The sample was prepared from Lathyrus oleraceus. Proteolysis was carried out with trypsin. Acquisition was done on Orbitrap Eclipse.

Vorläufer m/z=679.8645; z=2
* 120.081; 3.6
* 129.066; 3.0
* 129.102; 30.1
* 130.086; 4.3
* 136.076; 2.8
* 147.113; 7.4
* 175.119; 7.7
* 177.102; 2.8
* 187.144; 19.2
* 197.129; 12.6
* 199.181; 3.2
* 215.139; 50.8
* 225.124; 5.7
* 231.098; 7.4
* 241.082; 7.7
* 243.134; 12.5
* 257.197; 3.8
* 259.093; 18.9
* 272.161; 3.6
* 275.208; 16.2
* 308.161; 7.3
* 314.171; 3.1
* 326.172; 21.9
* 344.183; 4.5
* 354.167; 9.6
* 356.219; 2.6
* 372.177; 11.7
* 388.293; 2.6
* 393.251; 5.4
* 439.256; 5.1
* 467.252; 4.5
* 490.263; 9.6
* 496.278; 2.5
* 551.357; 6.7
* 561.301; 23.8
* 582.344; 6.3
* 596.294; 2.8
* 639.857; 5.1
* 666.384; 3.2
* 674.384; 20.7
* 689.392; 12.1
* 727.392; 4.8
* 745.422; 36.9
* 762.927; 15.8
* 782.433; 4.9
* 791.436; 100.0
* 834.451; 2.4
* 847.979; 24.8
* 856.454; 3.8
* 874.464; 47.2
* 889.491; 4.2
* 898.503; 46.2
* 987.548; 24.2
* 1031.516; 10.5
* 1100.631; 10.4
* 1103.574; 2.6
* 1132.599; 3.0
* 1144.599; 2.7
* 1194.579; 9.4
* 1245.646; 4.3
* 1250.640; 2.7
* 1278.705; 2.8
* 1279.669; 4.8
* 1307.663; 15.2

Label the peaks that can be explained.
y(1) +R 175.12 | y(4) +SLD 490.26 | y(5) +A 561.30 | y(6) +I 674.38 | y(7) +A 745.42 | y(8) +E 874.46 | y(9) +L 987.55 | y(10) +L 1100.63 | b(2) +EE 259.09 | b(3) +L 372.18 | y(8)-H2O 856.45 | b(2)-H2O 241.08 | b(3)-H2O 354.17 | b(4)-H2O 467.25 | b(5)-H2O 596.29 | a(2) 231.10 | a(3) 344.18 | internal-IAS 272.16 | internal-LEA 314.17 | internal-ELL 356.22

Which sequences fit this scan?
EELLEAIASLDR
Confidence in the match: secure
Probable co-eluting peptide: EITLGFVDLLRDDYIKK, charge 3, m/z 680.05; its peaks: y(1) 147.11 | b(2) 243.13 | y(2) 275.21 | y(3) 388.29 | y(4) 551.36 | y(5) 666.38 | y(10) 1278.71